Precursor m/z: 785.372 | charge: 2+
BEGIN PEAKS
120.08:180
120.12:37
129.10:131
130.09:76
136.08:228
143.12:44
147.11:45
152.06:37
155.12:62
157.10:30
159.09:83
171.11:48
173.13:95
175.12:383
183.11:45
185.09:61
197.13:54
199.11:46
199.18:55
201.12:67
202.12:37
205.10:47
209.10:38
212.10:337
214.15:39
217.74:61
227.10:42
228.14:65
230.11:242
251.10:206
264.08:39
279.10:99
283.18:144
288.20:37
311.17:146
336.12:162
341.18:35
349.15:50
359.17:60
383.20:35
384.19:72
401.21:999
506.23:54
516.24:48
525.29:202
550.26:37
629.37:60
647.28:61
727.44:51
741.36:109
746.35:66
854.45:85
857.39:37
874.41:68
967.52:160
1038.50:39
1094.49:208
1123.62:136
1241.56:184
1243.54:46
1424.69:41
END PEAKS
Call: GATVFGYQVMDPER (confidence 99%)
Mods: none | Monoisotopic mass: 1568.7293 Da | Matched intensity: 59% | Bonds covered: 9 of 13 | Species: Proteus mirabilis | Precursor neutral mass: 1568.729 Da
Interpreted peaks:
175.12 → y(1)
401.21 → y(3)
516.24 → y(4)
647.28 → y(5)
746.35 → y(6)
874.41 → y(7)
1094.49 → y(9)
1241.56 → y(10)
230.11 → b(3)
383.20 → y(3)-H2O
384.19 → y(3)-NH3
212.10 → b(3)-H2O
311.17 → b(4)-H2O
202.12 → a(3)
173.13 → internal TV-CO
183.11 → internal TV-H2O
199.11 → internal PE-CO
201.12 → internal TV
205.10 → internal FG
227.10 → internal PE
228.14 → internal QV
349.15 → internal GYQ
359.17 → internal QVM
120.08 → immonium F
136.08 → immonium Y

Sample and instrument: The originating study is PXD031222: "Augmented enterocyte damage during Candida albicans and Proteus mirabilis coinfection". The study covers Candida albicans and Proteus mirabilis HI4320. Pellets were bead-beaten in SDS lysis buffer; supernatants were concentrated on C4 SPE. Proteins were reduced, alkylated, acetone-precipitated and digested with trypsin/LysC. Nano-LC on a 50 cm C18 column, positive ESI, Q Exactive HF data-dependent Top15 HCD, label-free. Sample conditions: strain: HI4320; medium: KBM cell culture medium; treatment: none (unconditioned medium); time: 5 h. Proteins were proteolysed with trypsin. Instrument of acquisition: Q Exactive HF.